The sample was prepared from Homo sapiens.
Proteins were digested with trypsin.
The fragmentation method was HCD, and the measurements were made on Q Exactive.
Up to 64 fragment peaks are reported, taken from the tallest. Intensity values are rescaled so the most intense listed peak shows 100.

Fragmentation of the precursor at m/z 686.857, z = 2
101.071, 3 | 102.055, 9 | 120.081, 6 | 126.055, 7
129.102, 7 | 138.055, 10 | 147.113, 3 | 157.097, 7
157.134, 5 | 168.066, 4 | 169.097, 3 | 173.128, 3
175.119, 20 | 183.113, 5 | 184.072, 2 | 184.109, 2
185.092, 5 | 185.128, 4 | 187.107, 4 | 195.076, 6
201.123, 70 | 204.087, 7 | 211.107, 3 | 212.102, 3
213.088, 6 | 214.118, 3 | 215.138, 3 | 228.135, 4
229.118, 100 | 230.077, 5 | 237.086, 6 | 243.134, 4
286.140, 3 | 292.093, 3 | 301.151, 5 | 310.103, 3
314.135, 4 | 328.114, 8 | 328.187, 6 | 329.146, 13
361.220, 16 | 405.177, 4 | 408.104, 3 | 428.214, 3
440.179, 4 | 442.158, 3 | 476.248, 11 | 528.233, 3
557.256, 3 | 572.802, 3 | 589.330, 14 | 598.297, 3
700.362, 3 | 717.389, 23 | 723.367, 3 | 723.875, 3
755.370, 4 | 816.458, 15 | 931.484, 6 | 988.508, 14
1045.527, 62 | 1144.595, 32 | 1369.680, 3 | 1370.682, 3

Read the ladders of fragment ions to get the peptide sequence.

Precursor (2+) at m/z 686.857: neutral mass 1371.699 Da.

With water plus a proton (19.018) as the starting point, the y ladder from the C-terminus reads:
y1 175.119: +156.101 = R
y3 361.220: +186.101 = maybe S + V; order not shown
y4 476.248: +115.028 = D
y5 589.330: +113.082 = L/I
y6 717.389: +128.059 = Q
y7 816.458: +99.069 = V
y8 931.484: +115.026 = D
y9 988.508: +57.024 = G
y10 1045.527: +57.019 = G
y11 1144.595: +99.068 = V
Intact peptide (MH+) less the final y ion: 228.11 = maybe D + L/I, or E + V, or M + P; order not shown

b series, N-terminal end first, starting from the mass of a proton (1.007):
b2 229.118: +228.111 = maybe D + L/I, or E + V, or M + P; order not shown
b3 328.187: +99.069 = V
b 557.256: +229.069 = maybe D + N; order not shown

Sequence with mass gaps: {228.111}VGGDVQLD{186.101}R. Any L could be I.

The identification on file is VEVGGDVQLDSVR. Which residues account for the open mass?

Gap 228.111 -> VE (228.111)
Gap 186.101 -> SV (186.100)
Calculated mass 1371.699 Da; observed 1371.699 Da.

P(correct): 0.99
Fragment annotation:
| m/z | ion |
|---|---|
| 101.071 | imm. Q |
| 102.055 | imm. E |
| 129.102 | internal VG-CO |
| 157.097 | internal VG |
| 169.097 | internal SV-H2O |
| 175.119 | y1 |
| 187.107 | internal SV |
| 201.123 | a2 |
| 211.107 | b2-H2O |
| 214.118 | internal VGG |
| 228.135 | internal VQ |
| 229.118 | b2 |
| 230.077 | internal GGD |
| 286.140 | internal EVG |
| 328.187 | b3 |
| 329.146 | internal VGGD |
| 361.220 | y3 |
| 476.248 | y4 |
| 557.256 | b6 |
| 572.802 | y11^2 |
| 589.330 | y5 |
| 700.362 | y6-NH3 |
| 717.389 | y6 |
| 816.458 | y7 |
| 931.484 | y8 |
| 988.508 | y9 |
| 1045.527 | y10 |
| 1144.595 | y11 |